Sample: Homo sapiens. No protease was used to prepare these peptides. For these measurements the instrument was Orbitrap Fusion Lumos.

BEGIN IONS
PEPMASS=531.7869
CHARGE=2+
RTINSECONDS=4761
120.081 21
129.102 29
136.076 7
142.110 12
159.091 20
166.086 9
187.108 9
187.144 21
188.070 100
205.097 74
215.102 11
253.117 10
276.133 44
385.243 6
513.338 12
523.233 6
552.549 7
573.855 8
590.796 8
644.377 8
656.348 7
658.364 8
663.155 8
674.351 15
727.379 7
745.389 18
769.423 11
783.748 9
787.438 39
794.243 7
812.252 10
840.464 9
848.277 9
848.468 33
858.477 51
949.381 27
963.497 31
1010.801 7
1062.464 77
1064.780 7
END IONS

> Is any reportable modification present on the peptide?
No modifications to list.

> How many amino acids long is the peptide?
Its length is 9 residues.

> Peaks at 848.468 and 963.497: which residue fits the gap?
Difference 115.029, in line with aspartate (D) (residue mass 115.027).

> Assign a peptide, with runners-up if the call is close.
VDMKSLLAW 99%

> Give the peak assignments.
159.09 -> imm(W) | 187.11 -> a2 | 205.10 -> y1 | 215.10 -> b2 | 276.13 -> y2 | 385.24 -> internal SLLA | 656.35 -> b6-18 | 674.35 -> b6 | 769.42 -> b7-18 | 787.44 -> b7 | 840.46 -> b8-18 | 848.47 -> y7 | 858.48 -> b8 | 963.50 -> y8

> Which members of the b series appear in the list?
b2, b6, b7 and b8.